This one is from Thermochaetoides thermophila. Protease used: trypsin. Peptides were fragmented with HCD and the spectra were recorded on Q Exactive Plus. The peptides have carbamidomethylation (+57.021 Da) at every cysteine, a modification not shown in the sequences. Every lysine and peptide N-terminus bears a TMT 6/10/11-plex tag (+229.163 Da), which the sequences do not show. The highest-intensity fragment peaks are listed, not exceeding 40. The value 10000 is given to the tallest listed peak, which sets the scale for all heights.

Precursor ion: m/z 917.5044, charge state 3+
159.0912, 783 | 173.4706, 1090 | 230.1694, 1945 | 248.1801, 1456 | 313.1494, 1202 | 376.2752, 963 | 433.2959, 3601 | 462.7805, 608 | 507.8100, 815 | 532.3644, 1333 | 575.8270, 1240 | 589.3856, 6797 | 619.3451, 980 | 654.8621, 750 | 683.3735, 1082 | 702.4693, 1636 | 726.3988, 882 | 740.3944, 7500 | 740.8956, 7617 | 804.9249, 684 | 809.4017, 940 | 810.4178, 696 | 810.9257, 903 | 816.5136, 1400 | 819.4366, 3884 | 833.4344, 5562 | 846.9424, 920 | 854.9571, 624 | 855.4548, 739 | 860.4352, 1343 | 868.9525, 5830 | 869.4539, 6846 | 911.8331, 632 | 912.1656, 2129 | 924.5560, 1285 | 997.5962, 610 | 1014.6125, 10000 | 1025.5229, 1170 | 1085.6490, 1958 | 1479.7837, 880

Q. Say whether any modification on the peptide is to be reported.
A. Negative.

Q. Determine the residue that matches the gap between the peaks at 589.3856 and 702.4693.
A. The spacing comes out at 113.0837. That corresponds to leucine or isoleucine (L/I), residue mass 113.0841.

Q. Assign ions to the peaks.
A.
376.2752  y1
433.2959  y2
532.3644  y3
589.3856  y4
702.4693  y5
816.5136  y6
1014.6125  y8
507.8100  y8(2+)
1085.6490  y9
924.5560  b4
462.7805  b4(2+)
575.8270  b6(2+)
619.3451  b7(2+)
654.8621  b8(2+)
683.3735  b9(2+)
1479.7837  b10
740.3944  b10(2+)
833.4344  b11(2+)
868.9525  b12(2+)
860.4352  b12-NH3(2+)
911.8331  p-NH3(3+)
313.1494  PTN internal
159.0912  Imm-W
230.1694  cleaved tag
740.8956  b10(2+) 13C
869.4539  b12(2+) 13C

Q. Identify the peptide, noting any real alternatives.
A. SSKYPESAGNWAPTNIGVGK
Estimated probability: 0.99

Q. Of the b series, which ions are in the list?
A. b4, b6, b7, b8, b9, b10, b11 and b12.

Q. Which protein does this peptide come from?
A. Uncharacterized protein (CTHT_0009310, G0S0A3, Chaetomium thermophilum), residues 343 to 362.